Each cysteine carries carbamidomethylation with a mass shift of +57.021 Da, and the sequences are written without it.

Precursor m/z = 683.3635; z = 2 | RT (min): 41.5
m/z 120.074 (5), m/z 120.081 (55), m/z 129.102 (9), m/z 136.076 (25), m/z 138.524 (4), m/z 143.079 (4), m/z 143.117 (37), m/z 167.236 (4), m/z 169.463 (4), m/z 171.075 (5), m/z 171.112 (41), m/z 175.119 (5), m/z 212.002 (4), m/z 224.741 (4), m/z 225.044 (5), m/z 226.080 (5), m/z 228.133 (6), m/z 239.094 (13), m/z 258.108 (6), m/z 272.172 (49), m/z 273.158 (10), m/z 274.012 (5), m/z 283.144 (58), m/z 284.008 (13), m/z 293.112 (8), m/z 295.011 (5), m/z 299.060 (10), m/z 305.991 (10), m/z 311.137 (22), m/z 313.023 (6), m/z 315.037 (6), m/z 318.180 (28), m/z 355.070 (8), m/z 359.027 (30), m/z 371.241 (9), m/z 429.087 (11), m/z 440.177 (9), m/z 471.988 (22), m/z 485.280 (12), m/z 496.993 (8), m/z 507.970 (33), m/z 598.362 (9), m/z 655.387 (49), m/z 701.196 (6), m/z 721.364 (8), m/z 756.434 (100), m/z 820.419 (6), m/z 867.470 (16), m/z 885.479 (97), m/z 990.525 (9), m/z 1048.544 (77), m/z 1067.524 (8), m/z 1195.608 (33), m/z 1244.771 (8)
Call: AVFYETGLNVPR
Confidence: 99%
Modified residues: none; Molecular formula: C63H96N16O18; Intensity explained: 71%; Organism: Homo sapiens; Precursor neutral mass: 1364.712 Da; Residues the ladder does not order: A1-V2
Assigned peaks: 120.081 [immonium F]; 136.076 [immonium Y]; 143.117 [a2]; 171.112 [b2]; 175.119 [y1]; 228.133 [int LN]; 272.172 [y2]; 283.144 [int FY-CO]; 293.112 [int YE]; 311.137 [int FY]; 318.180 [b3]; 371.241 [y3]; 485.280 [y4]; 598.362 [y5]; 655.387 [y6]; 756.434 [y7]; 867.470 [y8-H2O]; 885.479 [y8]; 1048.544 [y9]; 1195.608 [y10]

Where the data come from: This one is from Homo sapiens. Fragmentation = HCD.